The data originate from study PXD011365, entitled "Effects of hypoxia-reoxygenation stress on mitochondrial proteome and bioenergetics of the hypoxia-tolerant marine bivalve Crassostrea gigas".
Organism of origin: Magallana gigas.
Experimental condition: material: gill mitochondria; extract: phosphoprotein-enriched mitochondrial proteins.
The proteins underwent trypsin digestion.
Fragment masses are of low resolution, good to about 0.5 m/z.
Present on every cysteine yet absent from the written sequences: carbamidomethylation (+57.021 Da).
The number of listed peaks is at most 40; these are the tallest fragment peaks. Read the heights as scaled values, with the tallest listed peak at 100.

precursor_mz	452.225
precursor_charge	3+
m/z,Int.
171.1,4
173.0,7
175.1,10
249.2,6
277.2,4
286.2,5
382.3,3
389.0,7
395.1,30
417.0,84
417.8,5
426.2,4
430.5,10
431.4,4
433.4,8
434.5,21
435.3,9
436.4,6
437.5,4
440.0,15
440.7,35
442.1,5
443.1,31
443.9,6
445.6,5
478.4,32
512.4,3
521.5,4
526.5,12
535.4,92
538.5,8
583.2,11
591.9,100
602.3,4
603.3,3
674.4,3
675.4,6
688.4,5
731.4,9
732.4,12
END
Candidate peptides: {"GDINSADVDHAIK": 0.99}
Monoisotopic mass: 1353.6525 Da
Backbone bonds with an ion: 5 of 12
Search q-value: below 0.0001
Measured neutral mass: 1353.653 Da
Order taken from the database: A6-K13
Identified fragments: 173.0: b2; 286.2: b3; 395.1: y11^3+; 433.4: y12^3+; 434.5: y8^2+; 478.4: y9^2+; 526.5: y10-H2O^2+; 535.4: y10^2+; 591.9: y11^2+